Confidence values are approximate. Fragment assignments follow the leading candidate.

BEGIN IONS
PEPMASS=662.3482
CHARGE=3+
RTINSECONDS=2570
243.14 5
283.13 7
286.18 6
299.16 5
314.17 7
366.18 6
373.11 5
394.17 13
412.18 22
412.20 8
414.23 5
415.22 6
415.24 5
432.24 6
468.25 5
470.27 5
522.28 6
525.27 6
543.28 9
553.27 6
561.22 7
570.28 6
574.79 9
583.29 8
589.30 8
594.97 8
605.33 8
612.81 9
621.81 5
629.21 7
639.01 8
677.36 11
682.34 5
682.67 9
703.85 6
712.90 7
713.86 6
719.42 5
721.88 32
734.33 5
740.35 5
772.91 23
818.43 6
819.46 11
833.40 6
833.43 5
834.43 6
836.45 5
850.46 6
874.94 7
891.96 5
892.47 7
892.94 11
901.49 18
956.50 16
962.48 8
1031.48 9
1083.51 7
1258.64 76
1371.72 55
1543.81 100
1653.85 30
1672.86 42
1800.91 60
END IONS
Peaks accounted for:
605.33 → y6
819.46 → y8 +TL
956.50 → y9 +H
522.28 → y10^2 +S
1258.64 → y12 +SQ
1371.72 → y13 +I
721.88 → y14^2 +A
1543.81 → y15 +T
1800.91 → y17 +EQ
314.17 → b3 +AIE
543.28 → b5 +QT
677.36 → y13-H2O^2
1653.85 → y16-H2O
891.96 → y17-H2O^2
525.27 → b5-H2O
574.79 → b11-H2O^2
682.34 → b13-NH3^2
286.18 → a3
243.14 → internal-IE
414.23 → internal-QTAI
892.47 → y17-H2O^2 13C
Leading candidate: AIEQTAISQSHTLSINSGK
Confidence: firm, 99%
Modified residues: none
Molecular formula: C83H141N25O31
Theoretical neutral mass: 1984.0225 Da
Backbone bonds with an ion: 10 of 18
Measured neutral mass: 1984.023 Da
Stretches of unproven order: A1-I2, S8-Q9, T12-L13, S14-K19

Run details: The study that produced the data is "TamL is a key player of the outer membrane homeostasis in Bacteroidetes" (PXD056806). In terms of species, the sample is from Flavobacterium johnsoniae. Peptides were produced with trypsin as the protease. The mass spectrometer was timsTOF Pro.